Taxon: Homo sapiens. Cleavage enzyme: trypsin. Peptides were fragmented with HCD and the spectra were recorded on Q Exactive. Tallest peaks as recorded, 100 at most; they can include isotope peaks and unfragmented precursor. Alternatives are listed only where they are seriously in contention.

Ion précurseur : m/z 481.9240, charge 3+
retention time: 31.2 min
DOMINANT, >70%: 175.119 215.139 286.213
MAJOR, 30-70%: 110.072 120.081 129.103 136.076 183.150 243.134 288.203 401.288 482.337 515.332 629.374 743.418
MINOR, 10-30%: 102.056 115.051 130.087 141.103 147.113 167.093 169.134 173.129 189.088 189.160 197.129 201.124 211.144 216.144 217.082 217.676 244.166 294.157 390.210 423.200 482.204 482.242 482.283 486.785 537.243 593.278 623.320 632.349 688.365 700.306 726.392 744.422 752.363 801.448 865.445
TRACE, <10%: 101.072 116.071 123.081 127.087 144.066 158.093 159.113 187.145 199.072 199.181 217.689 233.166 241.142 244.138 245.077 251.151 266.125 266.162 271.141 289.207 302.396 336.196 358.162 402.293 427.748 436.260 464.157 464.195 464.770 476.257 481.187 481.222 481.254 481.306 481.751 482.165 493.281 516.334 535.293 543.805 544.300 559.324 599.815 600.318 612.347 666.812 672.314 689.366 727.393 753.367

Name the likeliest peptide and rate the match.
LEDTK(gg)NNNLLR
Confidence in the match: confident

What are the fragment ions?
102.056 immonium E, 158.093 y1-17, 175.119 y1, 215.139 a2, 216.144 a2 13C, 243.134 b2, 244.138 b2 13C, 288.203 y2, 289.207 y2 13C, 358.162 b3, 401.288 y3, 402.293 y3 13C, 493.281 y7^2, 515.332 y4, 516.334 y4 13C, 535.293 y8-17^2, 543.805 y8^2, 612.347 y5-17, 629.374 y5, 726.392 y6-17, 727.393 y6-17 13C, 743.418 y6, 744.422 y6 13C

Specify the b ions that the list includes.
b2 and b3.

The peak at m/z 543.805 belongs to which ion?
The signal at m/z 543.805 is annotated y8^2: the last 8 residues (TKNNNLLR), charge 2+.

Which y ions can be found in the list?
y1, y2, y3, y4, y5, y6, y7 and y8.

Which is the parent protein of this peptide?
Ubiquitin-conjugating enzyme E2 Q2 (UBE2Q2, Q8WVN8), residues 86 to 96.